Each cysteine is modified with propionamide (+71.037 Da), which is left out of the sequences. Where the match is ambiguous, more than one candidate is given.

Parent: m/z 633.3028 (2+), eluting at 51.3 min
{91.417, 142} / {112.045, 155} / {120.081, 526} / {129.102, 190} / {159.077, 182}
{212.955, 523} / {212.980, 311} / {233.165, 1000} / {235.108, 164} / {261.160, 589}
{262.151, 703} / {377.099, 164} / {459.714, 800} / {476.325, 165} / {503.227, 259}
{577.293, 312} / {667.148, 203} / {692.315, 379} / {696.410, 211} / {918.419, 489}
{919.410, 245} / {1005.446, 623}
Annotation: 262.151 is y2 +SR; 577.293 is y5 +ISD; 692.315 is y6 +D; 918.419 is y8 +PE; 459.714 is y8++; 1005.446 is y9 +S; 503.227 is y9++; 261.160 is b2 +IF; 233.165 is a2; 235.108 is internal FS; 120.081 is imm F
Rank 1: IFSPEDISDSR, very high
Mods: none
Formula: C54H84N14O21
Theoretical neutral mass: 1264.5935 Da
Precursor mass error: -2.0 ppm
Explained intensity: 70%

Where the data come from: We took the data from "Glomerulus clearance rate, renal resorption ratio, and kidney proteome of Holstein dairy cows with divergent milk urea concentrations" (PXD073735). The material is from Bos taurus. Enzyme used for proteolysis: trypsin. Measurements were performed with Q Exactive HF as the instrument.